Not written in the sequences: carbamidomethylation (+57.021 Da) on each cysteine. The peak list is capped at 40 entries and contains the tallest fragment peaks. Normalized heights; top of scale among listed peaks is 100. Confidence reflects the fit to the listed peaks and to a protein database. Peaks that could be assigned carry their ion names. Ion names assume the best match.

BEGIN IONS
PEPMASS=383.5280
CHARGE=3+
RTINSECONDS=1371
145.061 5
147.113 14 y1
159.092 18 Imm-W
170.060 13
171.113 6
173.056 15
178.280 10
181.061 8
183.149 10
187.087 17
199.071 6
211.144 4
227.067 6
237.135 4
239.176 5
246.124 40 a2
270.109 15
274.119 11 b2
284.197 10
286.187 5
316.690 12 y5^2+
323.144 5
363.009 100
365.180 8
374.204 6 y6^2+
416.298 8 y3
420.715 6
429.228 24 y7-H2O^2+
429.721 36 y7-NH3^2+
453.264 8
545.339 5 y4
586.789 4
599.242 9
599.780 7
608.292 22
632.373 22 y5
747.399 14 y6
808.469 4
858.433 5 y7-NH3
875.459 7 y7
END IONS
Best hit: SWQDSERLK (confidence 99%)
Mods: none
Elemental formula: C49H77N15O17
Intensity explained: 42%
Bond coverage: 6 of 8
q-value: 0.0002
Protein match: Integrator complex subunit 13 (INTS13, Q9NVM9)
Taxon: Homo sapiens
Observed mass: 1147.562 Da
Order taken from the database: S1-W2, R7-L8

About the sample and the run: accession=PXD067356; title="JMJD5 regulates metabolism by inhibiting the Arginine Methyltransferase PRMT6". Species listed for the study: Homo sapiens and Mus musculus. Peptides were generated by digestion with trypsin. Measured on Orbitrap Fusion Lumos (HCD).